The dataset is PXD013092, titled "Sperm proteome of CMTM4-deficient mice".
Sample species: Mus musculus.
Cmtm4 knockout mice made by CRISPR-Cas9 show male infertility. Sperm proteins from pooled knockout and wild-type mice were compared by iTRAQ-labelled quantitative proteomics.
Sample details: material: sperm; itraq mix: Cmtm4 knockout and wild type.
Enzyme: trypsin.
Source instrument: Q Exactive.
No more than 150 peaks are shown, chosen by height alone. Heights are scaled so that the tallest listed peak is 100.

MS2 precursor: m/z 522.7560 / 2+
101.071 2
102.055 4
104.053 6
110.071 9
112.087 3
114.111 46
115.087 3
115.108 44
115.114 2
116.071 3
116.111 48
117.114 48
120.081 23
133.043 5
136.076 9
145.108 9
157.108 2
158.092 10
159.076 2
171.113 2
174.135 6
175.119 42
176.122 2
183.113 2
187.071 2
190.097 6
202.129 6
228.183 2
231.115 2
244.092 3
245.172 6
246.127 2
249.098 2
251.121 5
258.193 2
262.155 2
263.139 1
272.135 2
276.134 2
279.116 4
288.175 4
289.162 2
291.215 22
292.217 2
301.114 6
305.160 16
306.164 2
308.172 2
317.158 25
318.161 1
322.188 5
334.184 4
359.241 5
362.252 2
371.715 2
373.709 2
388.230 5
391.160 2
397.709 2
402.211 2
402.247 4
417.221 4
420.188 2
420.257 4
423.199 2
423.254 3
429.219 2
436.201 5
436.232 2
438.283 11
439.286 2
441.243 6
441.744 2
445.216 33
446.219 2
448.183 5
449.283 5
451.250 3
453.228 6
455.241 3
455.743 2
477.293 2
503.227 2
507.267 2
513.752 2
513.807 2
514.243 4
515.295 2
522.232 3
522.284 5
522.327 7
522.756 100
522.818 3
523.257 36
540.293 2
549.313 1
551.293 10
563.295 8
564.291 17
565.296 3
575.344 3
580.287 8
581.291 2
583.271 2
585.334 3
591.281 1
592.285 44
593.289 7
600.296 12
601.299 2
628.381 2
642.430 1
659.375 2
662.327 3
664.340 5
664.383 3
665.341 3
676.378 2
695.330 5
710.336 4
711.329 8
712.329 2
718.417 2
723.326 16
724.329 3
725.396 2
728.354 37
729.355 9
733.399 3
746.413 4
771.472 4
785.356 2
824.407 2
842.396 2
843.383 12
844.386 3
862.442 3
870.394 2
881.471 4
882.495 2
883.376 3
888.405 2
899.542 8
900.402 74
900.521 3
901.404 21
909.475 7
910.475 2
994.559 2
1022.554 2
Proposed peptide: (+144.10)-GDQFMFR
Confidence in the match: confident
Mods: an iTRAQ 4-plex tag on the N-terminus; Calculated monoisotopic mass: 1043.4980 Da; Precursor error: -0.6 ppm; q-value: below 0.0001; Protein's organism: Mus musculus; Residues whose order the peaks leave open: none
Fragment matches: {"101.071": "immonium Q", "104.053": "immonium M", "112.087": "immonium R-NH3", "114.111": "reporter", "115.108": "reporter", "115.114": "reporter", "116.111": "reporter", "117.114": "reporter", "120.081": "immonium F", "145.108": "cleaved tag", "157.108": "y1-H2O", "158.092": "y1-NH3", "174.135": "a1", "175.119": "y1", "176.122": "y1 M+1", "202.129": "b1", "244.092": "internal-DQ", "251.121": "internal-FM-CO", "276.134": "internal-QF", "279.116": "internal-FM", "289.162": "a2", "305.160": "y2-NH3", "306.164": "y2-NH3 M+1", "317.158": "b2", "318.161": "b2 M+1", "322.188": "y2", "391.160": "internal-DQF", "417.221": "a3", "436.201": "y3-NH3", "445.216": "b3", "446.219": "b3 M+1", "453.228": "y3", "513.752": "p-H2O(2+)", "514.243": "p-NH3(2+)", "522.756": "p(2+)", "523.257": "p(2+) M+1", "564.291": "a4", "565.296": "a4 M+1", "583.271": "y4-NH3", "592.285": "b4", "593.289": "b4 M+1", "600.296": "y4", "601.299": "y4 M+1", "695.330": "a5", "711.329": "y5-NH3", "712.329": "y5-NH3 M+1", "723.326": "b5", "724.329": "b5 M+1", "728.354": "y5", "729.355": "y5 M+1", "842.396": "a6", "843.383": "y6", "844.386": "y6 M+1", "870.394": "b6"}